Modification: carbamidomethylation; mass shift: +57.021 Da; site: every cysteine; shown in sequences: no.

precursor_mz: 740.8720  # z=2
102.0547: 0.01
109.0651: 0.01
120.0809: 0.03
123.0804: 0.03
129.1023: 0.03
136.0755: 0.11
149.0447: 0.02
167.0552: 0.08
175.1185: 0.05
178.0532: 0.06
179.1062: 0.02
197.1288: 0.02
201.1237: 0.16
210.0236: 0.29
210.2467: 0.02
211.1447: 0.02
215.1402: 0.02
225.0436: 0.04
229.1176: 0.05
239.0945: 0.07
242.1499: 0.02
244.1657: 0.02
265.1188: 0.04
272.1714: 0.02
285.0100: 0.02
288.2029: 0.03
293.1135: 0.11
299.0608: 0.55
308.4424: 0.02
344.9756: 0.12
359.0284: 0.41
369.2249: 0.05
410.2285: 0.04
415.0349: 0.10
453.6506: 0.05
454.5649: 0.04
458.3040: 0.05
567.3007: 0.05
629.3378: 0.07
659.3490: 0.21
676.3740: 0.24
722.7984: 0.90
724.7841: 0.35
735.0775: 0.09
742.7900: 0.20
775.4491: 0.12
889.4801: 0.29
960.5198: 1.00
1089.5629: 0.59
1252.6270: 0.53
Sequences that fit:
1) EVYEANVW[Dioxidation]GLLR: 90%
Modifications: dioxidation on W8 | Elemental formula: C67H101N17O21 | Theoretical neutral mass: 1479.7358 Da | Matched intensity: 48% | Bonds covered: 9 of 11 | Observed mass: 1479.729 Da
Peak identities: y1 +R = 175.1185, y2 +L = 288.2029, y4 +GL = 458.3040, y5 +W[Dioxidation] = 676.3740, y6 +V = 775.4491, y7 +N = 889.4801, y8 +A = 960.5198, y9 +E = 1089.5629, y10 +Y = 1252.6270, b2 +EV = 229.1176, y5-17 = 659.3490, a1 = 102.0547, a2 = 201.1237, YE-28 internal = 265.1188, YE internal = 293.1135, imm Y = 136.0755

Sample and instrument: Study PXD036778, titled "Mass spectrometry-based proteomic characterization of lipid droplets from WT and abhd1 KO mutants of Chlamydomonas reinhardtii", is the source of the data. The origin of the sample is Chlamydomonas reinhardtii. Recorded for this sample: material: isolated lipid droplets; treatment: nitrogen starvation; genotype: wild type. Proteolysis: trypsin. MS instrument: Q Exactive HF.